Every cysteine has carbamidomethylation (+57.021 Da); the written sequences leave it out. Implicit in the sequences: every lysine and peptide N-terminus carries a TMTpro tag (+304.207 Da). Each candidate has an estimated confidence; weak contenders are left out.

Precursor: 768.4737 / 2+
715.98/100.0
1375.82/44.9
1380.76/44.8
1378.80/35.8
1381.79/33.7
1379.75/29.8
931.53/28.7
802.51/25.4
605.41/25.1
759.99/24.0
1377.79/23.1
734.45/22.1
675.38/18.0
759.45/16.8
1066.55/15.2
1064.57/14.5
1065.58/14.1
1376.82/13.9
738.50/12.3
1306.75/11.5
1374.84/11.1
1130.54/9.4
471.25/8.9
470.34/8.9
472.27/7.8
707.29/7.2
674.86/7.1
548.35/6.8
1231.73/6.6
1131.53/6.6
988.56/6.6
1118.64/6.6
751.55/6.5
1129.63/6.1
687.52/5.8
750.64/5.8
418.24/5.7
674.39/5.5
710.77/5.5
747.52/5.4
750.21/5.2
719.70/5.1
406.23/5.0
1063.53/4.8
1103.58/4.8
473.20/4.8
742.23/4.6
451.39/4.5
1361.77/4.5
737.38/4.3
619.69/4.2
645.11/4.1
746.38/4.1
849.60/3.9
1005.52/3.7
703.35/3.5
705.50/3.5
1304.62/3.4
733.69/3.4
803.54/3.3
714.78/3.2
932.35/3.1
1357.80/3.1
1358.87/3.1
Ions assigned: {"418.24": "b1", "451.39": "y1", "548.35": "y2", "605.41": "y3", "687.52": "b3", "734.45": "y4", "759.45": "prec-18^2+", "802.51": "b4", "803.54": "b4 13C", "849.60": "y5", "931.53": "b5", "932.35": "b5 13C", "1005.52": "y6", "1118.64": "y7"}
Peptide call: IIRDEGPK
Est. probability: 0.99
Lower-ranked matches: none close
Molecular formula: C56[13C]14H120N14[15N]4O19
Calculated mass: 1534.9328 Da
Intensity explained: 20%
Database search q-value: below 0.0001
Order not fixed by the main ion series: none

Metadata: The sample is from Streptomyces formicae. Peptides were generated by digestion with trypsin. Instrument: Orbitrap Eclipse; fragmentation: CID. The fragment scans are low resolution (about ±0.5 m/z).